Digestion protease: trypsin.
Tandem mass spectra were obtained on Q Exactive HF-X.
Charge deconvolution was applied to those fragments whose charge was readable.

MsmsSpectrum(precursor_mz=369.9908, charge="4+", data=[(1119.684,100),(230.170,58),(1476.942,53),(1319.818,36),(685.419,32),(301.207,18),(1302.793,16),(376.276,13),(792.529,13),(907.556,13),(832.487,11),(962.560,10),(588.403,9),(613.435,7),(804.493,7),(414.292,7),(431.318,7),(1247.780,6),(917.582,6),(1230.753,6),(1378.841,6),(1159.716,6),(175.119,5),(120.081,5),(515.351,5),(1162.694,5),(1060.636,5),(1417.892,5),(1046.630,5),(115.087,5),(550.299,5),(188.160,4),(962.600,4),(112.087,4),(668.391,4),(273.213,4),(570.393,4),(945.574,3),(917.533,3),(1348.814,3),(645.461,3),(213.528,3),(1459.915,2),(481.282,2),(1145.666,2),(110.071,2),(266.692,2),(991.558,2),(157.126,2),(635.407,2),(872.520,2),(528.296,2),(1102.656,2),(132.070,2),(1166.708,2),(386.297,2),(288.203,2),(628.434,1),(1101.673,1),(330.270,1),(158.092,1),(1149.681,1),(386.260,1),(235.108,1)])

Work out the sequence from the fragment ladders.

The precursor sits at m/z 369.9908 with charge 4+, so the neutral mass is 1475.934 Da.

Reading from the C-terminal end, the y series starts at water plus a proton (19.018):
y1 376.276: +357.258 = K(+229.16)
y3 645.461: +269.185 = maybe L/I + R; order not shown
y4 792.529: +147.068 = F
y5 907.556: +115.027 = D
What is left from the last y ion to MH+: 569.39 = a stretch of undetermined residues

b ladder from the N-terminus, baseline proton = 1.007:
b1 301.207: +300.200 = A with the terminal +229.16
b2 414.292: +113.085 = L/I
b3 570.393: +156.101 = R
b4 685.419: +115.026 = D
b5 832.487: +147.068 = F
b6 945.574: +113.087 = L/I
b7 1101.673: +156.099 = R
From the last b ion up to MH+ less water: 357.26 = K(+229.16)

Result: (+229.16)-ALRDFLRK(+229.16), 1475.934 Da (calculated). Caveat: nothing in these steps tells L from I.

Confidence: 0.99
Fragment matches:
ion	m/z
y1+	376.28
y2++	266.69
y3+	645.46
y4+	792.53
y5+	907.56
b1+	301.21
b2+	414.29
b3+	570.39
b4+	685.42
b5+	832.49
b6+	945.57
b7+	1101.67
y2-NH3+	515.35
y3-NH3+	628.43
y6-NH3+	1046.63
y7-NH3+	1159.72
b4-NH3+	668.39
a1+	273.21
a2+	386.30
a5+	804.49
a6+	917.58
precursor+	1476.94
immonium R-NH3	112.09
immonium F	120.08
whole tag	230.17